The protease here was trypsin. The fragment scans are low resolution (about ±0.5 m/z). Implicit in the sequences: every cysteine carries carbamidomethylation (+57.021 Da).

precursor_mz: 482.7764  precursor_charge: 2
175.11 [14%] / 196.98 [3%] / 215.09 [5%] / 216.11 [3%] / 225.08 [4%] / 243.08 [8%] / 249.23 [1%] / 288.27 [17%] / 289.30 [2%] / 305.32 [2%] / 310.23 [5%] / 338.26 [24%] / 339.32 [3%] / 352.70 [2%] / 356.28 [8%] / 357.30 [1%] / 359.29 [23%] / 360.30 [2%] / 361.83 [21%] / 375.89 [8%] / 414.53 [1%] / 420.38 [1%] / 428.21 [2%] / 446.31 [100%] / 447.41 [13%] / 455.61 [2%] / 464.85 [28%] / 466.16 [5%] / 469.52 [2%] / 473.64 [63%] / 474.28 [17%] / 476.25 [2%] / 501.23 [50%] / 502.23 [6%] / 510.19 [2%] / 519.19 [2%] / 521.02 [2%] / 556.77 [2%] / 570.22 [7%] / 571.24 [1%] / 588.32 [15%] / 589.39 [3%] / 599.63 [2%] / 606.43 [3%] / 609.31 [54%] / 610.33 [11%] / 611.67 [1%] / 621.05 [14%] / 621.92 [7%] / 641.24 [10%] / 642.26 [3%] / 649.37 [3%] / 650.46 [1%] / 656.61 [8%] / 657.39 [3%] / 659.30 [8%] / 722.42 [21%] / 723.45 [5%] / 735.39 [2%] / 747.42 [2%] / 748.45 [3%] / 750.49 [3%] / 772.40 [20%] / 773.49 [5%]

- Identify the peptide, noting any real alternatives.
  {"ELLYSAIR": 0.98}

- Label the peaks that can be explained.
    175.11 y1
  288.27 y2
  359.29 y3
  446.31 y4
  609.31 y5
  305.32 y5^2
  722.42 y6
  361.83 y6^2
  243.08 b2
  356.28 b3
  519.19 b4
  606.43 b5
  428.21 y4-H2O
  225.08 b2-H2O
  338.26 b3-H2O
  501.23 b4-H2O
  588.32 b5-H2O
  659.30 b6-H2O
  772.40 b7-H2O
  215.09 a2
  649.37 a6
  473.64 prec-H2O^2
  357.30 b3 M+1
  360.30 y3 M+1
  447.41 y4 M+1
  502.23 b4-H2O M+1
  589.39 b5-H2O M+1
  610.33 y5 M+1
  723.45 y6 M+1
  773.49 b7-H2O M+1

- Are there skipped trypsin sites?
  Zero missed sites.

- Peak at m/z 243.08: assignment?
  The ion observed at m/z 243.08 is b2. It represents the first 2 residues (EL), charge 1+.

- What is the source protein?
  UDP-glucose:glycoprotein glucosyltransferase 1 (A0A8W8IXA6), residues 757 to 764; it is shared, with other genes numbering 2.

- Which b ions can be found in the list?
  b2, b3, b4 and b5.